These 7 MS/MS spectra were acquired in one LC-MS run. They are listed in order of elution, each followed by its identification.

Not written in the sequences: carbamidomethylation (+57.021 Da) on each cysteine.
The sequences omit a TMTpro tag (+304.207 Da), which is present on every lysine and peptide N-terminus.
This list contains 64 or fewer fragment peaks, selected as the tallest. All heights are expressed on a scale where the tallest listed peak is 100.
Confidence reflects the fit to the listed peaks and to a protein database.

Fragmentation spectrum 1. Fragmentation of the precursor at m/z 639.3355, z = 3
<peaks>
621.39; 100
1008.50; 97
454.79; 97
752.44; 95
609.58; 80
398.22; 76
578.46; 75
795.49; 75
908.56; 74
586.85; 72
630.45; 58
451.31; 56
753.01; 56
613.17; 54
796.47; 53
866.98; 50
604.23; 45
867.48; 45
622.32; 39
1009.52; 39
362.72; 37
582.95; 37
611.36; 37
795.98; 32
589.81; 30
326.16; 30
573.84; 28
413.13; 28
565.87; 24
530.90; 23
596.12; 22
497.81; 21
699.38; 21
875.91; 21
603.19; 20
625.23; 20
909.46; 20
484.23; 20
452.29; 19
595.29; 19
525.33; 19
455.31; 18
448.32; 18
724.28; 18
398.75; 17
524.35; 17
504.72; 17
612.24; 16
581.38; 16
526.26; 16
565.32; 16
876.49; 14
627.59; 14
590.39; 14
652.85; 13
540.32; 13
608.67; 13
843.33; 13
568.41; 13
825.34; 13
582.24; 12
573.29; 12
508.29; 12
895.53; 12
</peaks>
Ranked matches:
  GGAYAALPVISQASCF [0.90]
Cleavages seen: 9 of 15
Assignments:
<peaks>
621.39; 100 = unassigned
1008.50; 97 = y9
454.79; 97 = unassigned
752.44; 95 = b13^2
609.58; 80 = b10^2
398.22; 76 = unassigned
578.46; 75 = unassigned
795.49; 75 = b6
908.56; 74 = b7
586.85; 72 = unassigned
630.45; 58 = unassigned
451.31; 56 = unassigned
753.01; 56 = unassigned
613.17; 54 = unassigned
796.47; 53 = unassigned
866.98; 50 = unassigned
604.23; 45 = unassigned
867.48; 45 = unassigned
622.32; 39 = unassigned
1009.52; 39 = y9 iso1
362.72; 37 = unassigned
582.95; 37 = unassigned
611.36; 37 = unassigned
795.98; 32 = b14^2
589.81; 30 = unassigned
326.16; 30 = y2
573.84; 28 = unassigned
413.13; 28 = y3
565.87; 24 = unassigned
530.90; 23 = unassigned
596.12; 22 = unassigned
497.81; 21 = unassigned
699.38; 21 = y6
875.91; 21 = b15^2
603.19; 20 = unassigned
625.23; 20 = unassigned
909.46; 20 = b7 iso1
484.23; 20 = y4
452.29; 19 = unassigned
595.29; 19 = y5-NH3
525.33; 19 = unassigned
455.31; 18 = unassigned
448.32; 18 = unassigned
724.28; 18 = b5
398.75; 17 = unassigned
524.35; 17 = unassigned
504.72; 17 = unassigned
612.24; 16 = unassigned
581.38; 16 = unassigned
526.26; 16 = unassigned
565.32; 16 = unassigned
876.49; 14 = unassigned
627.59; 14 = unassigned
590.39; 14 = unassigned
652.85; 13 = b11^2
540.32; 13 = unassigned
608.67; 13 = unassigned
843.33; 13 = unassigned
568.41; 13 = unassigned
825.34; 13 = unassigned
582.24; 12 = unassigned
573.29; 12 = unassigned
508.29; 12 = unassigned
895.53; 12 = unassigned
</peaks>

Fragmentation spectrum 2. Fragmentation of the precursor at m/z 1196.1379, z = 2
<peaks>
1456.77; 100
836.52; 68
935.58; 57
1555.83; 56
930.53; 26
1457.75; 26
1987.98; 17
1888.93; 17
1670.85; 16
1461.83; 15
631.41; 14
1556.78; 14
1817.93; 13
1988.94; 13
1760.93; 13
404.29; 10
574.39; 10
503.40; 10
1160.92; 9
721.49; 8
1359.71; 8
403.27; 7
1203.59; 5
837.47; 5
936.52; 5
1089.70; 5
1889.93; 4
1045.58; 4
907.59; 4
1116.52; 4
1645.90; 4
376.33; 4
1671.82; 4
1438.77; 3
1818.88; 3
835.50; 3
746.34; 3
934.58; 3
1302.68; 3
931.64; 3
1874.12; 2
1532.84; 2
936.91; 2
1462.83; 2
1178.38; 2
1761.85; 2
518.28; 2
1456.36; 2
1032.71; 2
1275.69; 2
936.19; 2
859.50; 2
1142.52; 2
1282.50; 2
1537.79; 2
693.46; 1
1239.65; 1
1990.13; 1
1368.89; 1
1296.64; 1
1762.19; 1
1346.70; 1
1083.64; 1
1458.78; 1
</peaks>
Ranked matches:
  VVAFDVPGVSADAIDIDVER [0.99]
Cleavages seen: 17 of 19
Assignments:
<peaks>
1456.77; 100 = y14
836.52; 68 = b5
935.58; 57 = b6
1555.83; 56 = y15
930.53; 26 = y8
1457.75; 26 = y14 iso1
1987.98; 17 = y19
1888.93; 17 = y18
1670.85; 16 = y16
1461.83; 15 = b12
631.41; 14 = y5
1556.78; 14 = y15 iso1
1817.93; 13 = y17
1988.94; 13 = y19 iso1
1760.93; 13 = b15
404.29; 10 = b1
574.39; 10 = b3
503.40; 10 = b2
1160.92; 9 = unassigned
721.49; 8 = b4
1359.71; 8 = y13
403.27; 7 = y3
1203.59; 5 = y11
837.47; 5 = b5 iso1
936.52; 5 = unassigned
1089.70; 5 = b8
1889.93; 4 = y18 iso1
1045.58; 4 = y9
907.59; 4 = a6
1116.52; 4 = y10
1645.90; 4 = b14
376.33; 4 = a1
1671.82; 4 = y16 iso1
1438.77; 3 = y14-H2O
1818.88; 3 = y17 iso1
835.50; 3 = unassigned
746.34; 3 = y6
934.58; 3 = unassigned
1302.68; 3 = y12
931.64; 3 = y8 iso1
1874.12; 2 = b16
1532.84; 2 = b13
936.91; 2 = unassigned
1462.83; 2 = b12 iso1
1178.38; 2 = unassigned
1761.85; 2 = b15 iso1
518.28; 2 = y4
1456.36; 2 = unassigned
1032.71; 2 = b7
1275.69; 2 = b10
936.19; 2 = unassigned
859.50; 2 = y7
1142.52; 2 = unassigned
1282.50; 2 = unassigned
1537.79; 2 = y15-H2O
693.46; 1 = unassigned
1239.65; 1 = unassigned
1990.13; 1 = unassigned
1368.89; 1 = unassigned
1296.64; 1 = unassigned
1762.19; 1 = unassigned
1346.70; 1 = b11
1083.64; 1 = unassigned
1458.78; 1 = unassigned
</peaks>

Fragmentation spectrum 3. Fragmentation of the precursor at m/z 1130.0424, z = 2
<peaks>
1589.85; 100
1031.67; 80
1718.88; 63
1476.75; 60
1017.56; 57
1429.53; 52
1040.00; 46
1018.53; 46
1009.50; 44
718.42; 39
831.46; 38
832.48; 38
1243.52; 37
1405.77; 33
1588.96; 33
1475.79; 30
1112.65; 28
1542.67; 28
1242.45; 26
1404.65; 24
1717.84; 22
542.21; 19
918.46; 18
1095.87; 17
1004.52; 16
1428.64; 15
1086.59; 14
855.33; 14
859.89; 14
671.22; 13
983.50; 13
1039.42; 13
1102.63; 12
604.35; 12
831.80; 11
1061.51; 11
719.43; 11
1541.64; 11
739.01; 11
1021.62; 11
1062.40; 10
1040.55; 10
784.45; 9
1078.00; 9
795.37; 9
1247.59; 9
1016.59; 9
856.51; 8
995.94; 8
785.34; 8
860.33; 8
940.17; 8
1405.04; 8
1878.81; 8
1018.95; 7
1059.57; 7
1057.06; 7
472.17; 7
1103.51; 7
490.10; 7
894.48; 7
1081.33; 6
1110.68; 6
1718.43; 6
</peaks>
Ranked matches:
  GDQILWNCLALECEAY [0.90]
Cleavages seen: 7 of 15
Assignments:
<peaks>
1589.85; 100 = unassigned
1031.67; 80 = unassigned
1718.88; 63 = unassigned
1476.75; 60 = unassigned
1017.56; 57 = b6
1429.53; 52 = unassigned
1040.00; 46 = unassigned
1018.53; 46 = b6 iso1
1009.50; 44 = unassigned
718.42; 39 = b4
831.46; 38 = b5
832.48; 38 = unassigned
1243.52; 37 = unassigned
1405.77; 33 = unassigned
1588.96; 33 = b11
1475.79; 30 = b10
1112.65; 28 = unassigned
1542.67; 28 = unassigned
1242.45; 26 = y10
1404.65; 24 = b9
1717.84; 22 = b12
542.21; 19 = y4
918.46; 18 = unassigned
1095.87; 17 = unassigned
1004.52; 16 = unassigned
1428.64; 15 = y11
1086.59; 14 = unassigned
855.33; 14 = y7
859.89; 14 = unassigned
671.22; 13 = y5
983.50; 13 = unassigned
1039.42; 13 = unassigned
1102.63; 12 = unassigned
604.35; 12 = unassigned
831.80; 11 = unassigned
1061.51; 11 = unassigned
719.43; 11 = b4 iso1
1541.64; 11 = y12
739.01; 11 = unassigned
1021.62; 11 = unassigned
1062.40; 10 = unassigned
1040.55; 10 = unassigned
784.45; 9 = y6
1078.00; 9 = unassigned
795.37; 9 = unassigned
1247.59; 9 = unassigned
1016.59; 9 = unassigned
856.51; 8 = y7 iso1
995.94; 8 = unassigned
785.34; 8 = unassigned
860.33; 8 = unassigned
940.17; 8 = unassigned
1405.04; 8 = unassigned
1878.81; 8 = unassigned
1018.95; 7 = unassigned
1059.57; 7 = unassigned
1057.06; 7 = unassigned
472.17; 7 = unassigned
1103.51; 7 = unassigned
490.10; 7 = unassigned
894.48; 7 = unassigned
1081.33; 6 = unassigned
1110.68; 6 = unassigned
1718.43; 6 = unassigned
</peaks>

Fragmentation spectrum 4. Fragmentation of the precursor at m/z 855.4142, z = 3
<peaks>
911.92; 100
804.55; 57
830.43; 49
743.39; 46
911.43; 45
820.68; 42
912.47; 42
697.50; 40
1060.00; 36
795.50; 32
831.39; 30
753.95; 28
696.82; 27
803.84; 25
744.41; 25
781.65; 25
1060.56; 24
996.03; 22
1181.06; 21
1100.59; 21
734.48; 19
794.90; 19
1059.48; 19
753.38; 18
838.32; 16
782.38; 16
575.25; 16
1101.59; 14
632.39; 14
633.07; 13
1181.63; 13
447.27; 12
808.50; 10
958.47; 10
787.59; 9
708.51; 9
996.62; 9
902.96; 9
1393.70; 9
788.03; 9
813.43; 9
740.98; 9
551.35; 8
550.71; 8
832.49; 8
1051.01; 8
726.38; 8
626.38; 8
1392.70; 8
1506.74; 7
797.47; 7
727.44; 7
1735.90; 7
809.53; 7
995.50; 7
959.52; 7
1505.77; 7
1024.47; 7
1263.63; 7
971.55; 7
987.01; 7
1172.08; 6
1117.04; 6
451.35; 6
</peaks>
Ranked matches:
  NLFEYEYELTQSPAGANQW [0.90]
Cleavages seen: 13 of 18
Assignments:
<peaks>
911.92; 100 = b12^2
804.55; 57 = unassigned
830.43; 49 = y8
743.39; 46 = y7
911.43; 45 = unassigned
820.68; 42 = unassigned
912.47; 42 = unassigned
697.50; 40 = unassigned
1060.00; 36 = b16^2
795.50; 32 = unassigned
831.39; 30 = y8 iso1
753.95; 28 = unassigned
696.82; 27 = b8^2
803.84; 25 = b10^2
744.41; 25 = y7 iso1
781.65; 25 = unassigned
1060.56; 24 = unassigned
996.03; 22 = unassigned
1181.06; 21 = b18^2
1100.59; 21 = b6
734.48; 19 = unassigned
794.90; 19 = b10-H2O^2
1059.48; 19 = y10
753.38; 18 = b9^2
838.32; 16 = unassigned
782.38; 16 = unassigned
575.25; 16 = y5
1101.59; 14 = b6 iso1
632.39; 14 = b7^2
633.07; 13 = unassigned
1181.63; 13 = unassigned
447.27; 12 = y3
808.50; 10 = b4
958.47; 10 = y9
787.59; 9 = unassigned
708.51; 9 = unassigned
996.62; 9 = unassigned
902.96; 9 = unassigned
1393.70; 9 = unassigned
788.03; 9 = unassigned
813.43; 9 = y8-NH3
740.98; 9 = unassigned
551.35; 8 = unassigned
550.71; 8 = unassigned
832.49; 8 = unassigned
1051.01; 8 = unassigned
726.38; 8 = y7-NH3
626.38; 8 = unassigned
1392.70; 8 = b8
1506.74; 7 = b9 iso1
797.47; 7 = unassigned
727.44; 7 = unassigned
1735.90; 7 = unassigned
809.53; 7 = unassigned
995.50; 7 = b14^2
959.52; 7 = y9 iso1
1505.77; 7 = b9
1024.47; 7 = unassigned
1263.63; 7 = b7
971.55; 7 = b5
987.01; 7 = unassigned
1172.08; 6 = unassigned
1117.04; 6 = b17^2
451.35; 6 = unassigned
</peaks>

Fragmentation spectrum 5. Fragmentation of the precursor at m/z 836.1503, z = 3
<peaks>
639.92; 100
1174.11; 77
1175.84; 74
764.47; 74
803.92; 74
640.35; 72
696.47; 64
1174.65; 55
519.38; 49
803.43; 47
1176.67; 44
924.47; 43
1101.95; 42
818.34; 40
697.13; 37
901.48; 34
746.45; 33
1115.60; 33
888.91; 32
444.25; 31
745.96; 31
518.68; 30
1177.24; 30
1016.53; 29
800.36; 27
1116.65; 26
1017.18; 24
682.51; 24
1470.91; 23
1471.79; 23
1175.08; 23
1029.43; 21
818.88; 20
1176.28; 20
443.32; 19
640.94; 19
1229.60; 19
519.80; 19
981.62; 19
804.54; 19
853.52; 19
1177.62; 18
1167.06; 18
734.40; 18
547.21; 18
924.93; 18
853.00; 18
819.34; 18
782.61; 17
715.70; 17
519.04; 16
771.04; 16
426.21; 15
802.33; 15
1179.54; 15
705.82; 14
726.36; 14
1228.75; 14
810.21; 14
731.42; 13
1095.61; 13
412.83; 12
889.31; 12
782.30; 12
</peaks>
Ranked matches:
  SKPDELLVDVAALVESGR [0.99]
Cleavages seen: 11 of 17
Assignments:
<peaks>
639.92; 100 = b6^2
1174.11; 77 = unassigned
1175.84; 74 = unassigned
764.47; 74 = unassigned
803.92; 74 = b9^2
640.35; 72 = unassigned
696.47; 64 = b7^2
1174.65; 55 = unassigned
519.38; 49 = unassigned
803.43; 47 = unassigned
1176.67; 44 = unassigned
924.47; 43 = b12^2
1101.95; 42 = unassigned
818.34; 40 = unassigned
697.13; 37 = unassigned
901.48; 34 = y9
746.45; 33 = b8^2
1115.60; 33 = y11
888.91; 32 = b11^2
444.25; 31 = unassigned
745.96; 31 = unassigned
518.68; 30 = unassigned
1177.24; 30 = unassigned
1016.53; 29 = y10
800.36; 27 = unassigned
1116.65; 26 = y11 iso1
1017.18; 24 = unassigned
682.51; 24 = unassigned
1470.91; 23 = y14
1471.79; 23 = y14 iso1
1175.08; 23 = unassigned
1029.43; 21 = unassigned
818.88; 20 = unassigned
1176.28; 20 = unassigned
443.32; 19 = unassigned
640.94; 19 = unassigned
1229.60; 19 = unassigned
519.80; 19 = unassigned
981.62; 19 = unassigned
804.54; 19 = unassigned
853.52; 19 = unassigned
1177.62; 18 = unassigned
1167.06; 18 = b17^2
734.40; 18 = unassigned
547.21; 18 = y5
924.93; 18 = unassigned
853.00; 18 = b10^2
819.34; 18 = unassigned
782.61; 17 = unassigned
715.70; 17 = unassigned
519.04; 16 = b4^2
771.04; 16 = unassigned
426.21; 15 = unassigned
802.33; 15 = y8
1179.54; 15 = unassigned
705.82; 14 = unassigned
726.36; 14 = unassigned
1228.75; 14 = y12
810.21; 14 = unassigned
731.42; 13 = y7
1095.61; 13 = unassigned
412.83; 12 = b2^2
889.31; 12 = unassigned
782.30; 12 = unassigned
</peaks>

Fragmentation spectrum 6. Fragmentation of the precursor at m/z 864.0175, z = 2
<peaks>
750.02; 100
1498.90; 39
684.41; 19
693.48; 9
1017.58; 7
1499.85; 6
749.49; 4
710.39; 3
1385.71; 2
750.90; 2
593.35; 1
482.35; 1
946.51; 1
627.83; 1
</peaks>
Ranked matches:
  LADLGTAAPASLIPL [0.90]
Cleavages seen: 4 of 14
Assignments:
<peaks>
750.02; 100 = unassigned
1498.90; 39 = b13
684.41; 19 = unassigned
693.48; 9 = b12^2 or y7-NH3
1017.58; 7 = b8
1499.85; 6 = b13 iso1
749.49; 4 = unassigned
710.39; 3 = y7
1385.71; 2 = b12
750.90; 2 = unassigned
593.35; 1 = unassigned
482.35; 1 = unassigned
946.51; 1 = b7
627.83; 1 = unassigned
</peaks>

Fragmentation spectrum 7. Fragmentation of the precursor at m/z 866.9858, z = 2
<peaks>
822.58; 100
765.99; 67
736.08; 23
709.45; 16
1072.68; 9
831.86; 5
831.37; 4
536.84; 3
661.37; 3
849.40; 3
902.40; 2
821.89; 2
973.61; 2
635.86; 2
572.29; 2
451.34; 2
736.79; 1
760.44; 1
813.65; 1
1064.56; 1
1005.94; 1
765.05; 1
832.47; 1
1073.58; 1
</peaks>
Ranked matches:
  GIDAAVAAVSEELLA [0.90]
Cleavages seen: 1 of 14
Assignments:
<peaks>
822.58; 100 = unassigned
765.99; 67 = unassigned
736.08; 23 = unassigned
709.45; 16 = unassigned
1072.68; 9 = y11 or b9
831.86; 5 = unassigned
831.37; 4 = unassigned
536.84; 3 = unassigned
661.37; 3 = unassigned
849.40; 3 = unassigned
902.40; 2 = unassigned
821.89; 2 = unassigned
973.61; 2 = b8
635.86; 2 = unassigned
572.29; 2 = unassigned
451.34; 2 = unassigned
736.79; 1 = unassigned
760.44; 1 = unassigned
813.65; 1 = unassigned
1064.56; 1 = unassigned
1005.94; 1 = unassigned
765.05; 1 = unassigned
832.47; 1 = unassigned
1073.58; 1 = unassigned
</peaks>

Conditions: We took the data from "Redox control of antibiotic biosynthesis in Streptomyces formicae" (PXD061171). The sample analysed here came from Streptomyces formicae. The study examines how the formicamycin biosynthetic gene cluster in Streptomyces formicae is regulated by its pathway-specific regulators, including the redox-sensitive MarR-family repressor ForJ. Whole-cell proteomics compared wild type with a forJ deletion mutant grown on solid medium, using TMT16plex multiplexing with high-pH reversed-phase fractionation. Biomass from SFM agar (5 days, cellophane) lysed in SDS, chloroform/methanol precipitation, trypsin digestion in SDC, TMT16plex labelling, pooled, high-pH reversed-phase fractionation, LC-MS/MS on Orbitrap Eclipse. The peptides come from proteins digested with trypsin. Instrument = Orbitrap Eclipse; fragmentation = CID. MS2 resolution: low (0.5 m/z tolerance).